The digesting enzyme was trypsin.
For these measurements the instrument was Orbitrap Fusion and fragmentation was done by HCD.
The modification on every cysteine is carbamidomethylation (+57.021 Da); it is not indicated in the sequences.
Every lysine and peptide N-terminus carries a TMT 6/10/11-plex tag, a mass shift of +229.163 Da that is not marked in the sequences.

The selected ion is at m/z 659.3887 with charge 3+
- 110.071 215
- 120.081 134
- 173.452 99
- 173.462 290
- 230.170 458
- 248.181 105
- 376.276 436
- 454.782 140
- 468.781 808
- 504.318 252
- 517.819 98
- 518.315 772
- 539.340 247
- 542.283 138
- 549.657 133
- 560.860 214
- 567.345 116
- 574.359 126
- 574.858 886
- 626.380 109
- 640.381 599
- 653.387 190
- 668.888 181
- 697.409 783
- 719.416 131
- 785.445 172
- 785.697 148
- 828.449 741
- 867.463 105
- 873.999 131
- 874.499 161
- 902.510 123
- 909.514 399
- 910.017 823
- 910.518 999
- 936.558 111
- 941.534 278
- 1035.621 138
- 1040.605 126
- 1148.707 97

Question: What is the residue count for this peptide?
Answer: A total of 11 residues.

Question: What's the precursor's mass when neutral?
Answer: It comes to 1975.144 Da, via (m/z − 1.00728) × 3.

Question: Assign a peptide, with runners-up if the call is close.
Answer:
#1 GKYEVIMGTYK (confidence 0.99)

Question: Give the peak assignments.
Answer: 230.170: tag ion, 376.276: y1, 468.781: b4^2, 518.315: b5^2, 539.340: y2, 574.858: b6^2, 640.381: y3, 653.387: precursor-18^3, 668.888: b8^2, 697.409: y4, 719.416: b9^2, 828.449: y5, 936.558: b4, 941.534: y6, 1035.621: b5, 1040.605: y7, 1148.707: b6

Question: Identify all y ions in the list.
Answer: y1, y2, y3, y4, y5, y6 and y7.

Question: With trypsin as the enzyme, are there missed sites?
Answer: n = 1; after K2.

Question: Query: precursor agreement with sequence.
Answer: With a calculated m/z of 659.3880, the error comes to +1.1 ppm.

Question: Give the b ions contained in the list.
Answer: b4, b5, b6, b8 and b9.